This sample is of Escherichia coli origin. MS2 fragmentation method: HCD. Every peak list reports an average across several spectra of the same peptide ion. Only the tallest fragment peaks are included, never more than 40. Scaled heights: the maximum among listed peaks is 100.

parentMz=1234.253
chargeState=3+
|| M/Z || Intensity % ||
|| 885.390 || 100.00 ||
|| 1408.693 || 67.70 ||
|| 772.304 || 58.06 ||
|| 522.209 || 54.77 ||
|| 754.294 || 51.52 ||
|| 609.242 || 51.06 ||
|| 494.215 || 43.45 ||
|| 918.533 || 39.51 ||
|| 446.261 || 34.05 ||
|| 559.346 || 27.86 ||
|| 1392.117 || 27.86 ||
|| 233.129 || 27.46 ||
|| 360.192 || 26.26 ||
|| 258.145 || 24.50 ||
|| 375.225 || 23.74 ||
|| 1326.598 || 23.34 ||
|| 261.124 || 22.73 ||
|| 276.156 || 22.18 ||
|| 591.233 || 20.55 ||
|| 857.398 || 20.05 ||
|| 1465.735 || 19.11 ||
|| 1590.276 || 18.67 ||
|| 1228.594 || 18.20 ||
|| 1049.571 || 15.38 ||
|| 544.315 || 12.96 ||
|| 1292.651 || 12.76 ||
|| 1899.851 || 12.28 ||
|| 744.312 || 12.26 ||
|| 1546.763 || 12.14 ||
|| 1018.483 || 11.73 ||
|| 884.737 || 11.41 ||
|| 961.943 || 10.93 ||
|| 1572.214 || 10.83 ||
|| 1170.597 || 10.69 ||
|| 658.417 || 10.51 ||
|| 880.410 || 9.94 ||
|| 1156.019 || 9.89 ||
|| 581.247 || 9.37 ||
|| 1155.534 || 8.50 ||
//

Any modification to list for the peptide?
Yes, the peptide has cyclisation to pyroglutamate on Q1 and carbamidomethylation on C19.

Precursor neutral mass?
3699.737 Da; that is (m/z − 1.00728) times 3.

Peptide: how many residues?
31 residues long.

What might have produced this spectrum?
Q[Gln->pyro-Glu]SWHSYIPYTDRIEYLGGC[Carbamidomethyl]VNEMPYVLAVEK 99%

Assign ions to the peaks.
233.129 -> int PY-CO, 258.145 -> y2-H2O+, 261.124 -> int PY, 276.156 -> y2+, 360.192 -> int PYV, 375.225 -> y3+, 446.261 -> y4+, 494.215 -> a4+, 522.209 -> b4+, 544.315 -> int PYVLA, 559.346 -> y5+, 581.247 -> a5+, 591.233 -> b5-H2O+, 609.242 -> b5+, 658.417 -> y6+, 744.312 -> a6+, 754.294 -> b6-H2O+, 772.304 -> b6+, 857.398 -> a7+, 880.410 -> b14++, 885.390 -> b7+, 918.533 -> y8+, 961.943 -> b15++, 1018.483 -> b16++, 1049.571 -> y9+, 1170.597 -> y20++, 1292.651 -> y11+, 1326.598 -> b22++, 1392.117 -> b23++, 1408.693 -> y24++, 1546.763 -> y26++, 1590.276 -> y27++